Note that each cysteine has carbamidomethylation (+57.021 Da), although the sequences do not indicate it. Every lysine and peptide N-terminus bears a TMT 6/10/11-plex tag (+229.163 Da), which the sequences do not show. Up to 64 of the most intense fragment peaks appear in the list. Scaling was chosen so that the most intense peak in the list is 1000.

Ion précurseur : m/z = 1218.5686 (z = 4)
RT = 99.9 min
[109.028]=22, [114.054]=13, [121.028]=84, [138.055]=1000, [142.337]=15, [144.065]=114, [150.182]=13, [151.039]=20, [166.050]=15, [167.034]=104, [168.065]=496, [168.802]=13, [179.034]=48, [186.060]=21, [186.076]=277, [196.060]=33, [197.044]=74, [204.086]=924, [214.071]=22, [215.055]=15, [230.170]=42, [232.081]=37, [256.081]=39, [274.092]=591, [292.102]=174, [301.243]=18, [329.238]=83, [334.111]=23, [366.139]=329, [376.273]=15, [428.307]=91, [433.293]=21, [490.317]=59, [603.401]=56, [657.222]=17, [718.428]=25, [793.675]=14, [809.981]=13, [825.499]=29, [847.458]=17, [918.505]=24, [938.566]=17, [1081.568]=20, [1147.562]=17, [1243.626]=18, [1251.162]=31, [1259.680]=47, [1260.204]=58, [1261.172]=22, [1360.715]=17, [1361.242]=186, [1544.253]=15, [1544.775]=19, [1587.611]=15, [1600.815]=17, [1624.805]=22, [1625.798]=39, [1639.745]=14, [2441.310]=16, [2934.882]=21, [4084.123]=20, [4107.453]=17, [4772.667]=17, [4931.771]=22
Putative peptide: VVPGSGVLNGTQVYAEDLGGK, glycosylated (about 2353 Da of glycan, composition uncertain) (very likely)
Peak identities: oxonium HexNAc fragment 138.055 | oxonium HexNAc fragment 144.065 | oxonium HexNAc-2H2O 168.065 | oxonium HexNAc-H2O 186.076 | oxonium HexNAc 204.086 | whole tag 230.170 | a1 301.243 | b1 329.238 | oxonium HexHexNAc 366.139 | y1 376.273 | b2 428.307 | y2 433.293 | y3 490.317 | y4 603.401 | y5 718.428 | b7 825.499 | y6 847.458 | y7 918.505 | y8 1081.568 | Y0(2+) 1259.680 | Y1(2+) 1361.242 | Y4(2+) 1624.805

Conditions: organism=Equus caballus. Sample conditions: material: saliva; mixed conditions: acute abdominal disease and healthy horses with pooled internal standard. The peptides come from proteins digested with trypsin. Instrument for these spectra: Q Exactive Plus.